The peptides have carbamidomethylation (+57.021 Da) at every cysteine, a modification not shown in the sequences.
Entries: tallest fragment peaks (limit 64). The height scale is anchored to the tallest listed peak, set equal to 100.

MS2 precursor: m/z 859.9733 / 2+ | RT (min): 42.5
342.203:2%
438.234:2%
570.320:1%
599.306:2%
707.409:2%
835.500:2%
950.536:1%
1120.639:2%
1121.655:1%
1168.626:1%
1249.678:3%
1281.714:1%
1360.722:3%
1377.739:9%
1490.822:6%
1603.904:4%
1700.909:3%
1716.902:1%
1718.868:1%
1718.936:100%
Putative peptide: DLIQEGLDKGVLYQK, probability 0.99
PTMs: none
Elemental formula: C77H127N19O25
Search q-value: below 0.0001
Protein: Arginine--tRNA ligase (argS, A0A3M7TKI0)
Residues the ladder does not order: G6-L7, G10-V11, Y13-K15
Fragment ions: {"b3": 342.203, "y3": 438.234, "b5": 599.306, "y6": 707.409, "y7": 835.500, "y8": 950.536, "y10": 1120.639, "b11": 1168.626, "y11": 1249.678, "b12": 1281.714, "y12-17": 1360.722, "y12": 1377.739, "y13": 1490.822, "y14": 1603.904, "prec": 1718.936}

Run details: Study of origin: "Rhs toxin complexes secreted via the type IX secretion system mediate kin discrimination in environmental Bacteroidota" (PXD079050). Species: Chryseobacterium nematophagum. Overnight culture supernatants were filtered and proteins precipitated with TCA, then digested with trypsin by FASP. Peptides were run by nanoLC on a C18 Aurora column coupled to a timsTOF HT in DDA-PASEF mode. Recorded for this sample: material: culture supernatant (secreted proteins); time: overnight culture; extract: TCA precipitation. Digest: trypsin. MS instrument: timsTOF HT.